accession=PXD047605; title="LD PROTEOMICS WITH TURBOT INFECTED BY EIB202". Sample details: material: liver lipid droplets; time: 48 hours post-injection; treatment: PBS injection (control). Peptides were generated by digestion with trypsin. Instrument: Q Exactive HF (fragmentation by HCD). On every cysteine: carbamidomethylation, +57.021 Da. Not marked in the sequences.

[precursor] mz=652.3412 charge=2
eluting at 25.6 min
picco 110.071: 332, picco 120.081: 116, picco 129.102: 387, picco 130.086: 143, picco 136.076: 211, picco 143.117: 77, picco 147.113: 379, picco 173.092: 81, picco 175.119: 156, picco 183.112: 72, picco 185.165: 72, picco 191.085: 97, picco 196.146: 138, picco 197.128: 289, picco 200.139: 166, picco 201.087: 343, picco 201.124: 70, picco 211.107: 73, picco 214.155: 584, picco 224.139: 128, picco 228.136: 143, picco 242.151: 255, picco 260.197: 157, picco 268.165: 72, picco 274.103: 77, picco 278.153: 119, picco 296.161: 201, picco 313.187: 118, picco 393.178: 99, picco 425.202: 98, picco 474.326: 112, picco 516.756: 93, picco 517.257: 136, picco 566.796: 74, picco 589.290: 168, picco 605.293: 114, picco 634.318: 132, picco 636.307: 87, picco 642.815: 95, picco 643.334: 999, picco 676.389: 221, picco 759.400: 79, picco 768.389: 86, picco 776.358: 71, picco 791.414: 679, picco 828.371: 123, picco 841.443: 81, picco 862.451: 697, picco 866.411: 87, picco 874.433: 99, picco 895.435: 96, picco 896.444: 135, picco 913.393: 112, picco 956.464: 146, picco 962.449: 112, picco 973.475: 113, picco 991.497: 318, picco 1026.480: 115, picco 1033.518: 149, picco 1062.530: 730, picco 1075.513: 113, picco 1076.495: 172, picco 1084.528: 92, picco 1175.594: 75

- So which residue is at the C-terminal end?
  Lysine (K).

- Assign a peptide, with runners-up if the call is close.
  QLAEAN[Deamidated]SDTILK
How sure: 0.99
Next best: none close

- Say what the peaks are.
  p-H2O 2+ (643.334), y10 (1062.530), y8 (862.451), y7 (791.414), a2 (214.155), y1-H2O (129.102), y1 (147.113), int AE (201.087), y9 (991.497), b2 (242.151), y6 (676.389), b3-NH3 (296.161), y2 (260.197), y1-NH3 (130.086), b2-H2O (224.139), b3 (313.187), b10-H2O (1026.480), y9-H2O (973.475), y4 (474.326), b9-H2O (913.393), b4-NH3 (425.202), int AE-CO (173.092), int AN[Deamidated]S (274.103)

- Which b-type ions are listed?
  b2 and b3.

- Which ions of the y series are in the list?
  y1, y2, y4, y6, y7, y8, y9 and y10.

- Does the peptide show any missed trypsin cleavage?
  None.